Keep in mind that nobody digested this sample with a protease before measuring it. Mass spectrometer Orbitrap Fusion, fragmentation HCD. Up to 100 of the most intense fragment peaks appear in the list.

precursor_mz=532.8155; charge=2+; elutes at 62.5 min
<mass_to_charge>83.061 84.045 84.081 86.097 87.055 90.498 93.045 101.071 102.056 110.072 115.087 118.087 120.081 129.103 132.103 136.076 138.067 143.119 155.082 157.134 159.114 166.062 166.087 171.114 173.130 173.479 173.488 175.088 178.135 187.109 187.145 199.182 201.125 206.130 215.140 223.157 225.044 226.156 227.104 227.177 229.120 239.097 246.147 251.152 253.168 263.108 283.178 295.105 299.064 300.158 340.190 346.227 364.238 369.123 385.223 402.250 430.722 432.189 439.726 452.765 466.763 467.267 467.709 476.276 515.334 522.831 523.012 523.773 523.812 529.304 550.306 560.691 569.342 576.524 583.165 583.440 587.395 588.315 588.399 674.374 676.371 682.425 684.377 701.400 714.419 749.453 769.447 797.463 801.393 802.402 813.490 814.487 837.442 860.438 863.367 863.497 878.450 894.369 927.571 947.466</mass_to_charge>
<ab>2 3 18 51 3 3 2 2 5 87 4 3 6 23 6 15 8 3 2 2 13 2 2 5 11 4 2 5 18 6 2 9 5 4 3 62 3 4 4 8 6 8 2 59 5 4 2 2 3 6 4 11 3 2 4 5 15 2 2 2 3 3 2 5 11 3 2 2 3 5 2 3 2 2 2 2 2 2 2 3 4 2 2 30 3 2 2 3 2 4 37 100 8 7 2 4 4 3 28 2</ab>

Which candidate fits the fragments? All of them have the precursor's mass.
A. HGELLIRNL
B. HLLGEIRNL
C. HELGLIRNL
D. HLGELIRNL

HLLGEIRNL (B).

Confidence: 99%
Peak annotations:
* 84.045 = imm(E-H2O)
* 86.097 = imm(L/I)
* 87.055 = imm(N)
* 102.056 = imm(E)
* 110.072 = imm(H)
* 132.103 = y1+
* 143.119 = int. LG-CO
* 171.114 = int. LG
* 199.182 = int. LL-CO
* 223.157 = a2+
* 227.177 = int. LL
* 229.120 = y2-NH3+
* 246.147 = y2+
* 251.152 = b2+
* 300.158 = int. LGE
* 346.227 = b3-H2O+
* 364.238 = b3+
* 385.223 = y3-NH3+
* 402.250 = y3+
* 467.267 = b8++
* 515.334 = y4+
* 523.812 = precursor-H2O++
* 550.306 = b5+
* 684.377 = y6-NH3+
* 701.400 = y6+
* 797.463 = y7-NH3+
* 814.487 = y7+
* 927.571 = y8+